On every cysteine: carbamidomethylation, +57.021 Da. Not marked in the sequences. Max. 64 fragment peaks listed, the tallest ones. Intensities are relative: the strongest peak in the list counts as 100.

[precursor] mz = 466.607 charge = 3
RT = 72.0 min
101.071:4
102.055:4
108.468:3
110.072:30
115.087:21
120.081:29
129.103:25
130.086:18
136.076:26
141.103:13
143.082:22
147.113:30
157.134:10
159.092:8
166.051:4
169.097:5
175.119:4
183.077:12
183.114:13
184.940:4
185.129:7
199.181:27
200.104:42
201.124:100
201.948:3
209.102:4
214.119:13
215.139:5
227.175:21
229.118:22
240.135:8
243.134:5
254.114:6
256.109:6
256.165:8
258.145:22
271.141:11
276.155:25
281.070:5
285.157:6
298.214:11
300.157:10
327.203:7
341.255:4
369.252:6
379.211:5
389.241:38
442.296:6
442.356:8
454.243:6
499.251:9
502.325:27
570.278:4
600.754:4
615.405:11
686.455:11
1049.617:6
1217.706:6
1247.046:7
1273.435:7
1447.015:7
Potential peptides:
- DLAQAAAAALILEK	99%
Mods: none | Matched intensity: 51% | Cleavages seen: 10 of 13 | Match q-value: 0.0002 | Measured neutral mass: 1396.799 Da
Fragment ions: immonium Q at 101.071, immonium E at 102.055, y1-H2O at 129.103, y1-NH3 at 130.086, y1 at 147.113, a2 at 201.124, int AAA at 214.119, b2 at 229.118, int AAL at 256.165, y2-H2O at 258.145, int AQA at 271.141, y2 at 276.155, int AAAA at 285.157, int ALI at 298.214, b3 at 300.157, int AAAL at 327.203, int AALI at 369.252, y3 at 389.241, b5 at 499.251, y4 at 502.325, b6 at 570.278, y5 at 615.405, y6 at 686.455

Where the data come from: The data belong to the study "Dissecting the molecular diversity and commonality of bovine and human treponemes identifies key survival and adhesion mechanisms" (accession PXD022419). Recorded for this sample: material: cell pellet. The digesting enzyme was trypsin. The experiment used Q Exactive as its mass spectrometer.